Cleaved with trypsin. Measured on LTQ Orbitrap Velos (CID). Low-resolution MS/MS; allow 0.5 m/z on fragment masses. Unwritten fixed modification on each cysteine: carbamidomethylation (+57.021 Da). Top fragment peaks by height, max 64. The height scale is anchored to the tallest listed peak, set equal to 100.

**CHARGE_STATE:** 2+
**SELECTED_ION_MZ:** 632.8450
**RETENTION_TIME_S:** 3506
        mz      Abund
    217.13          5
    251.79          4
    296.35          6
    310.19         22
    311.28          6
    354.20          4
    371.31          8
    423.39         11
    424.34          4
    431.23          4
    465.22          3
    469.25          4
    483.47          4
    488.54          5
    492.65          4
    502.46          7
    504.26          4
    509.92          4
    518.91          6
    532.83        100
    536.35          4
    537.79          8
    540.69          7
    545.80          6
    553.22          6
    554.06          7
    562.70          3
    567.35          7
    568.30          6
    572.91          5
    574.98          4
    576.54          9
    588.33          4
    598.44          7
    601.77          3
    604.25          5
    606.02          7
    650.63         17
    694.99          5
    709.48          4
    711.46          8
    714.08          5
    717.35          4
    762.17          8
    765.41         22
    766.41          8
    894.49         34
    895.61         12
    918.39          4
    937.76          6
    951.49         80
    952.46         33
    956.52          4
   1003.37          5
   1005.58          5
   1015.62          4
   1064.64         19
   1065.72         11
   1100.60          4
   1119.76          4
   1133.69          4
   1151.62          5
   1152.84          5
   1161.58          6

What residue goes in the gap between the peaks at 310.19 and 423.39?
The gap equals 113.20 and corresponds to leucine or isoleucine (L/I), which has a residue mass of 113.08.

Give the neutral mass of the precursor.
Mass (neutral) 1263.675 Da, computed as (m/z − 1.00728) × 2.

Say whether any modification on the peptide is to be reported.
No.

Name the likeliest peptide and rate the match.
1. LSLGEDNLLYK: 0.99

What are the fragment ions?
310.19 = y2, 423.39 = y3, 536.35 = y4, 650.63 = y5, 765.41 = y6, 894.49 = y7, 951.49 = y8, 1064.64 = y9, 532.83 = y9²⁺, 1151.62 = y10, 576.54 = y10²⁺, 371.31 = b4, 1133.69 = y10-H2O, 296.35 = b3-H2O, 711.46 = b7-H2O, 1100.60 = b10-H2O, 424.34 = y3 iso1, 766.41 = y6 iso1, 895.61 = y7 iso1, 952.46 = y8 iso1, 1065.72 = y9 iso1

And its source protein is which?
Dynein axonemal intermediate chain 3 (DNAI3, A0A4X1UGN3), residues 596 to 606 (not unique: other genes encoding it, 3).

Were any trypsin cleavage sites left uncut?
None present.

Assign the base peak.
m/z 532.83 represents y9²⁺, namely the last 9 residues (LGEDNLLYK), charge 2+.

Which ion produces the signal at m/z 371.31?
The peak at m/z 371.31 is b4: the first 4 residues (LSLG), charge 1+.